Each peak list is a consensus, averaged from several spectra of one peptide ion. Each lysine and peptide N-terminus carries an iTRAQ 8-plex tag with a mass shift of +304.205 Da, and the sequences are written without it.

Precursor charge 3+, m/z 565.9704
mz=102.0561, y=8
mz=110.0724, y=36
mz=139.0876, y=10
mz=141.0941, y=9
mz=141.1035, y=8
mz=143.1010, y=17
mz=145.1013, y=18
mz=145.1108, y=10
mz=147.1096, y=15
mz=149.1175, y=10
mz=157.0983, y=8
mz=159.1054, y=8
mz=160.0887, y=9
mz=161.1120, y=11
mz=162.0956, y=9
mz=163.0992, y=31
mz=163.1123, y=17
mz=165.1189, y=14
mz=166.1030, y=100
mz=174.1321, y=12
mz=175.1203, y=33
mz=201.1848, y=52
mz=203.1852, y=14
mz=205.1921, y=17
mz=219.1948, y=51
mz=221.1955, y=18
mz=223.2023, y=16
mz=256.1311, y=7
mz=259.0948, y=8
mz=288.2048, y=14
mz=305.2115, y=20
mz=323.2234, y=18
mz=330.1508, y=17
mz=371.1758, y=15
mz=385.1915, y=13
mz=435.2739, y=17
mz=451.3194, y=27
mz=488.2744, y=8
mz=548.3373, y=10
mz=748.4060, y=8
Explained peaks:
175.1203  y1 +R
288.2048  y2 +I
435.2739  y3 +F
748.4060  y6 +PTN(+0.98)
488.2744  y8(2+) +AR
102.0561  imm(E)
305.2115  cleaved tag
Sequence: SEAEARPTN(+0.98)FIR
Confidence in the match: strong
Next best: n/a
PTMs: deamidation on N9 | Monoisotopic mass: 1694.8895 Da | Share of listed intensity explained: 15% | Bond coverage: 5 of 11 | Species: Escherichia coli | Residues the ladder does not order: S1-E4, A5-R6, P7-N9

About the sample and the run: This one is from Escherichia coli. Peptide fragmentation: HCD.